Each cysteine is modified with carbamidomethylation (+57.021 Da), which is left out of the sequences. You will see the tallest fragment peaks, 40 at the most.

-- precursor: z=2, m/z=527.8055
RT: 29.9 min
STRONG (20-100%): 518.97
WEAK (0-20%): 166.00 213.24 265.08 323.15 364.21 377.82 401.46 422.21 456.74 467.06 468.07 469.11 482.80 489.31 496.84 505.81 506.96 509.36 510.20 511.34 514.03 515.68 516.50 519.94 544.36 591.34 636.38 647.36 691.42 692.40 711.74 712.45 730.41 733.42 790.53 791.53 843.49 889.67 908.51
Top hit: (fo)-HVVFGQVIK
Confidence in the match: 0.85
Stretches of unproven order: G5-I8
Marked peaks: 166.00 (b(1)); 265.08 (b(2)); 364.21 (b(3)); 518.97 (precursor-H2O^2); 544.36 (y(5)); 691.42 (y(6)); 692.40 (y(6) M+1); 790.53 (y(7)); 791.53 (y(7) M+1); 889.67 (y(8)); 908.51 (b(8))

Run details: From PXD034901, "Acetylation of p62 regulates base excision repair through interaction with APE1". In terms of species, the sample is from Homo sapiens. The sample: material: cells; genotype: Flag-p62 K264Q (acetylation-mimic) expression; treatment: pull-down bait Flag-p62-K264Q; extract: Flag-M2 affinity purification. The protease used was trypsin. Spectra were recorded on LTQ Orbitrap Elite using CID fragmentation. Fragment m/z values are accurate only to about 0.5.